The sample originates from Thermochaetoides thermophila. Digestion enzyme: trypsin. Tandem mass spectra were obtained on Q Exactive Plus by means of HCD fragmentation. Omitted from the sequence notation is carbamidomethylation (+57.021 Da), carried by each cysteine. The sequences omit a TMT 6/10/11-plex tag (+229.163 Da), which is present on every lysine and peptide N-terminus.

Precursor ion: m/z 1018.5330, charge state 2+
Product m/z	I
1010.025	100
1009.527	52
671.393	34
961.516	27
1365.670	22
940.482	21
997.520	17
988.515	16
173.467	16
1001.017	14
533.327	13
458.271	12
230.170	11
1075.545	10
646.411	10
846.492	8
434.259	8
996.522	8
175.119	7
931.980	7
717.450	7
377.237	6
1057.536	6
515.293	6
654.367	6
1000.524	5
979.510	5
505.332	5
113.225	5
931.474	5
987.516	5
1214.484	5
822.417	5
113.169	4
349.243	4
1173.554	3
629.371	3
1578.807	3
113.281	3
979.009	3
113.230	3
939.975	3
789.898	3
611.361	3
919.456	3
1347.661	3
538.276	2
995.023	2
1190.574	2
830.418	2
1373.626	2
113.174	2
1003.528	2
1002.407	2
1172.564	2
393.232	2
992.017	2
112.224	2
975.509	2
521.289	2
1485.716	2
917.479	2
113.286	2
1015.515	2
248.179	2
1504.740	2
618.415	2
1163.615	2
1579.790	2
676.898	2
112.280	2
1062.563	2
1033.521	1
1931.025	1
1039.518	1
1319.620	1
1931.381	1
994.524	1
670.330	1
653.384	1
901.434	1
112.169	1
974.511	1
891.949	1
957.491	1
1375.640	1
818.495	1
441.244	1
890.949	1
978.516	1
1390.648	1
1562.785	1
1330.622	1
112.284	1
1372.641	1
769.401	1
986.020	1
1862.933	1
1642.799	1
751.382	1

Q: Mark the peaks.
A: 1010.03 parent-17^2+, 1009.53 parent-18^2+, 671.39 y6, 961.52 b7, 1365.67 b11, 533.33 b3, 458.27 y4, 230.17 tag ion, 1075.55 y10, 646.41 b4, 846.49 b6, 434.26 b2, 175.12 y1, 931.98 b16^2+ M+1, 717.45 b5, 377.24 b1, 1057.54 y10-18, 654.37 y6-17, 505.33 a3, 931.47 b16^2+, 349.24 a1, 1173.55 y11-17, 789.90 b13^2+, 1347.66 b11-18, 538.28 y10^2+, 1190.57 y11, 830.42 y16^2+, 1373.63 y13-17, 1172.56 y11-18, 1485.72 y14-18, 618.42 a4, 1163.62 b9, 1062.56 b8, 1319.62 y12, 653.38 y6-18, 818.50 a6, 441.24 y4-17, 1390.65 y13, 1372.64 y13-18, 1642.80 y16-17

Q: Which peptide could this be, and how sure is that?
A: FGVLAEDTTSDGRPSVR
Certainty: almost certain

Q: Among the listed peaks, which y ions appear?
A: y1, y4, y6, y10, y11, y12, y13 and y16.

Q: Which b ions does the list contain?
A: b1, b2, b3, b4, b5, b6, b7, b8, b9, b11, b13 and b16.